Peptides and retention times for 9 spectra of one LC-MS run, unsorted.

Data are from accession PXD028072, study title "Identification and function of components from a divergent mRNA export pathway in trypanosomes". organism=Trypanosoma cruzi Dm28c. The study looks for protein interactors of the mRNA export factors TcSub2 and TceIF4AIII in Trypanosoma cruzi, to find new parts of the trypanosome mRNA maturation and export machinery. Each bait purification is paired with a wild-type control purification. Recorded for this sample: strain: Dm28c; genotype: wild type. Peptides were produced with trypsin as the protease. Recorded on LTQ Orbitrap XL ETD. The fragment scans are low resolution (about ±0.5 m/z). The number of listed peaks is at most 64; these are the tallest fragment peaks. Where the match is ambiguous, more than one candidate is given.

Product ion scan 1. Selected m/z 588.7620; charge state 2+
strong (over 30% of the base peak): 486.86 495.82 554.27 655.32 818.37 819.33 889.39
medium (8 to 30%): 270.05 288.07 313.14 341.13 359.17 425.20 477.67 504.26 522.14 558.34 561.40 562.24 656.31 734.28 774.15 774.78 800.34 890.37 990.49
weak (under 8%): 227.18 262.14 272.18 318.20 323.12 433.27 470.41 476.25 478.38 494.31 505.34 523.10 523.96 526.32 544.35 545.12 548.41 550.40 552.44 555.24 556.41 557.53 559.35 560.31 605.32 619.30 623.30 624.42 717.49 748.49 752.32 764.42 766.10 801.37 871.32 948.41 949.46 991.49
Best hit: DATAYTEYSR
Confidence: 99%
Runners-up: none close
Peak identities:
262.14 y2
270.05 b3-18
288.07 b3
341.13 b4-18
359.17 b4
425.20 y3
486.86 y8-18^2
495.82 y8^2
504.26 b5-18
505.34 b5-18 13C
522.14 b5
523.10 b5 13C
554.27 y4
555.24 y4 13C
605.32 b6-18
623.30 b6
655.32 y5
656.31 y5 13C
734.28 b7-18
752.32 b7
800.34 y6-18
818.37 y6
819.33 y6 13C
871.32 y7-18
889.39 y7
890.37 y7 13C
990.49 y8
991.49 y8 13C
Retention time: 36.1 min

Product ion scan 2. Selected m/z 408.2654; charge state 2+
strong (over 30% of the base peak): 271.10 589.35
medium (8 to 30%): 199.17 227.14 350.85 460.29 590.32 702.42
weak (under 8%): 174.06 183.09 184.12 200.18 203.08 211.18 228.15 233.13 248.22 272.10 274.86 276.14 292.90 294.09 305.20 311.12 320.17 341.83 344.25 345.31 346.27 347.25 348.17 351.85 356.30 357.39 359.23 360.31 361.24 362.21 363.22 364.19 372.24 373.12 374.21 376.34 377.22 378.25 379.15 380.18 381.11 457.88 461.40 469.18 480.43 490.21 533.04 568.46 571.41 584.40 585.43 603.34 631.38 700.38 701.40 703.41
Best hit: ILEIVTK
Confidence: 98%
Runners-up: none close
Peak identities:
199.17 a2
227.14 b2
347.25 y3
356.30 b3
460.29 y4
461.40 y4 13C
589.35 y5
590.32 y5 13C
702.42 y6
703.41 y6 13C
Retention time: 43.2 min

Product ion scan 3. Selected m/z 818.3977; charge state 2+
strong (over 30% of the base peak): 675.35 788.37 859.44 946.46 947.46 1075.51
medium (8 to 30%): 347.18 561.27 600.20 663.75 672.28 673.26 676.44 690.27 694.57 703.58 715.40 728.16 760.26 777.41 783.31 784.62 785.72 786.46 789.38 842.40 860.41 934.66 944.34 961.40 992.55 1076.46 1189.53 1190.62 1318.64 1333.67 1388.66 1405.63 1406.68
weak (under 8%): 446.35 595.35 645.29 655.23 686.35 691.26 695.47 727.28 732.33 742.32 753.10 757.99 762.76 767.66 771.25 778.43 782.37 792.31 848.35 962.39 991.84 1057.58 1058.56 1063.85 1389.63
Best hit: MVSENESAINDVVTK
Confidence: 99%
Runners-up: none close
Peak identities:
347.18 y3
446.35 y4
561.27 y5 or b5
595.35 y11^2
672.28 b6-18
673.26 b6-17
675.35 y6
676.44 y6 13C
690.27 b6
691.26 b6 13C
703.58 y13^2
760.26 b7-17
777.41 b7
788.37 y7
789.38 y7 13C
842.40 y8-17
848.35 b8
859.44 y8
860.41 y8 13C
944.34 b9-17
946.46 y9
947.46 y9 13C
961.40 b9
962.39 b9 13C
1057.58 y10-18
1075.51 y10
1076.46 y10 13C
1189.53 y11
1190.62 y11 13C
1318.64 y12
1388.66 b13 or y13-17
1405.63 y13
1406.68 y13 13C
Retention time: 43.0 min

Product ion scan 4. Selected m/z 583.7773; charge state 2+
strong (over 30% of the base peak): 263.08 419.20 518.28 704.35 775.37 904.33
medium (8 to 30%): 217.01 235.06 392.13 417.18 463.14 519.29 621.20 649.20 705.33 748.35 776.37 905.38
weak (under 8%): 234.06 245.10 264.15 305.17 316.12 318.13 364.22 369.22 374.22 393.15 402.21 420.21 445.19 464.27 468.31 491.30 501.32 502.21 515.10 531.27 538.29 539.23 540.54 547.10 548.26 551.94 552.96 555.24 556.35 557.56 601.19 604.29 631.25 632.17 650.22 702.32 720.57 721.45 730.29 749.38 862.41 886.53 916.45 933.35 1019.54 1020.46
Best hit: FDEAWVNASK
Confidence: 99%
Runners-up: none close
Peak identities:
217.01 y2-17
234.06 y2
235.06 a2
245.10 b2-18
263.08 b2
305.17 y3
364.22 a3
392.13 b3
393.15 b3 13C
402.21 y4-17
419.20 y4
420.21 y4 13C
445.19 b4-18
463.14 b4
464.27 b4 13C
518.28 y5
519.29 y5 13C
621.20 a5
631.25 b5-18
632.17 b5-18 13C
649.20 b5
650.22 b5 13C
704.35 y6
705.33 y6 13C
730.29 b6-18
748.35 b6
749.38 b6 13C
775.37 y7
776.37 y7 13C
862.41 b7
904.33 y8
905.38 y8 13C
916.45 b8-17
933.35 b8
1019.54 y9
1020.46 b9
Retention time: 44.8 min

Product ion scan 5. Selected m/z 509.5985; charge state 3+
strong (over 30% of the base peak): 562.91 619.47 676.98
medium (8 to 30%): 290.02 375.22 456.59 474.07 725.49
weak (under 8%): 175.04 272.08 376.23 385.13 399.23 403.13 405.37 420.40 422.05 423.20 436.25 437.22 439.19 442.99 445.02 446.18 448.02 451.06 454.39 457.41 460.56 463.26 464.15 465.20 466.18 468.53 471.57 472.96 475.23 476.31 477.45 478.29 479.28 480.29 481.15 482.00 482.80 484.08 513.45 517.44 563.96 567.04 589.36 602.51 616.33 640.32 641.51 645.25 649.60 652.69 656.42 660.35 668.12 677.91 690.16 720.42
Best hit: SSDIVLDHGDIVTR
Confidence: 99%
Runners-up: none close
Peak identities:
272.08 b3-18
290.02 b3
375.22 y3
376.23 y3 13C
403.13 b4
456.59 y8^2
562.91 y10^2
619.47 y11^2
660.35 y6
676.98 y12^2 or b13^2
Retention time: 42.5 min

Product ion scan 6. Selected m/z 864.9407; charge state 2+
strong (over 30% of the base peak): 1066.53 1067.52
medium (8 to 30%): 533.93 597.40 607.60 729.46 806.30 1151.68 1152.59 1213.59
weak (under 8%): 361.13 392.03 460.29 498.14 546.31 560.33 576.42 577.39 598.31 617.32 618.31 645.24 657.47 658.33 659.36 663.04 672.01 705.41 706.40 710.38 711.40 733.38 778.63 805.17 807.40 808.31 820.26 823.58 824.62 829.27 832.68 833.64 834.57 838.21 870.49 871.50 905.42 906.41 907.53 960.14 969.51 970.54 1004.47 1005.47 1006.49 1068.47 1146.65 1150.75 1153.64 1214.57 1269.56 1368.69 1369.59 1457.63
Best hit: ATVDEFPVC(cam)IHVVSR
Confidence: 99%
Runners-up: none close
Peak identities:
361.13 y3
460.29 y4
498.14 b5-18
533.93 y9^2
597.40 y5
598.31 y5 13C
607.60 y10^2
645.24 b6-18
710.38 y6
711.40 y6 13C
729.46 y12^2
870.49 y7
871.50 y7 13C
969.51 y8
970.54 y8 13C
1066.53 y9
1067.52 y9 13C
1213.59 y10
1214.57 y10 13C
1269.56 b11
1368.69 b12
1457.63 y12
Retention time: 51.5 min

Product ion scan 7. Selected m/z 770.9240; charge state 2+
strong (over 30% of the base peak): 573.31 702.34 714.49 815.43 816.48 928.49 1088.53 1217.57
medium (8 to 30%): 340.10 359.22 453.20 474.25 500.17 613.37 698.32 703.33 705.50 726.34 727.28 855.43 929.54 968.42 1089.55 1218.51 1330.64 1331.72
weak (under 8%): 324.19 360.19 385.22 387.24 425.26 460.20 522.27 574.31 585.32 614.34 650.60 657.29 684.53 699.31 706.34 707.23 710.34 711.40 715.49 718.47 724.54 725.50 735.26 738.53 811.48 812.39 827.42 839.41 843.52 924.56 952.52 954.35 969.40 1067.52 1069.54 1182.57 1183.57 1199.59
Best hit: LPLEC(cam)ILEVDALR
Confidence: 99%
Runners-up: none close
Peak identities:
324.19 b3
359.22 y3
360.19 y3 13C
425.26 a4
453.20 b4
474.25 y4
573.31 y5
574.31 y5 13C
585.32 a5
613.37 b5
614.34 b5 13C
698.32 a6
702.34 y6
703.33 y6 13C
705.50 y12-18^2
714.49 y12^2
726.34 b6
727.28 b6 13C
811.48 a7
815.43 y7
816.48 y7 13C
839.41 b7
928.49 y8
929.54 y8 13C
968.42 b8
969.40 b8 13C
1067.52 b9
1088.53 y9
1089.55 y9 13C
1182.57 b10
1183.57 b10 13C
1199.59 y10-18
1217.57 y10
1218.51 y10 13C
1330.64 y11
1331.72 y11 13C
Retention time: 68.4 min

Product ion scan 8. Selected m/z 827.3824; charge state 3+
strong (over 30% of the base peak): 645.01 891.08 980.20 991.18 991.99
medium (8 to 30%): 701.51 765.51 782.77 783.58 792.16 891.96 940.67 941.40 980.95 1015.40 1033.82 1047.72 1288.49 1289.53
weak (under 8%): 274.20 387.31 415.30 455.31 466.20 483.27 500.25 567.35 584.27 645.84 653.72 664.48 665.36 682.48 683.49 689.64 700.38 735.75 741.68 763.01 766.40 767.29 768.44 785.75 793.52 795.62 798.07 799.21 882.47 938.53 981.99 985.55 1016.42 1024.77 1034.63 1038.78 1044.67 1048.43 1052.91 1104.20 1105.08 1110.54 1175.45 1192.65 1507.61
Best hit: SGNQITVTDYIPC(cam)THESTSDVR
Confidence: 99%
Runners-up: none close
Peak identities:
274.20 y2
500.25 b5
584.27 b6-17
645.01 y11^2
700.38 b7
701.51 y12^2
782.77 y13^2
891.08 y15^2
940.67 y16^2
991.18 y17^2
1047.72 y18^2
1104.20 b20^2
1192.65 b11
1288.49 y11
Retention time: 47.8 min

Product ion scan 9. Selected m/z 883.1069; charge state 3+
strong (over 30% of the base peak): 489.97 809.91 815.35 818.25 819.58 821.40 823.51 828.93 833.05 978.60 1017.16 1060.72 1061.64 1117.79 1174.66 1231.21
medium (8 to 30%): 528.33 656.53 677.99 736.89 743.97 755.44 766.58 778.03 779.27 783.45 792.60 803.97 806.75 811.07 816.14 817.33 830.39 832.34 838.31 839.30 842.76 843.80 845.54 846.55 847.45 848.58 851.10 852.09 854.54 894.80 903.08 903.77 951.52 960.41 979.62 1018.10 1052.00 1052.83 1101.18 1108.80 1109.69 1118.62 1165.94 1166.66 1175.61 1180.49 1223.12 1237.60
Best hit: SVLNNSNNGNFNEQHPPQKPQKR
Confidence: 99%
Runners-up: none close
Peak identities:
489.97 y8^2
528.33 y4 or b5
656.53 y5
743.97 y12^2
821.40 y21^3
903.08 y15^2
978.60 y8
979.62 y8 13C
1017.16 y17^2
1060.72 y18^2 or b19^2
1117.79 y19^2
1174.66 y20^2
1231.21 y21^2
Retention time: 27.5 min